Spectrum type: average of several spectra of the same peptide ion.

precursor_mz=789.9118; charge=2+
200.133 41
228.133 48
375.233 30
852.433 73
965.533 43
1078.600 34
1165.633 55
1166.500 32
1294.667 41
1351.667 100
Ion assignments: {"375.233": "y3 +VEK", "852.433": "y6 +YQW", "965.533": "y7 +L", "1078.600": "y8 +I", "1165.633": "y9 +S", "1294.667": "y10 +E", "1351.667": "y11 +G", "228.133": "b2 +NI", "200.133": "a2"}
Suggested sequence: NIGESILYQWVEK
Reliability: high, 99%
Competing matches: nothing close
Modifications: none
Theoretical neutral mass: 1577.8090 Da
From protein: Protein IMPACT (Impact, Q5GFD9)
Position in protein: 96-108
Order not fixed by the main ion series: N1-I2, Y8-W10, V11-K13

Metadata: Species of origin: Rattus norvegicus. Fragmentation | CID.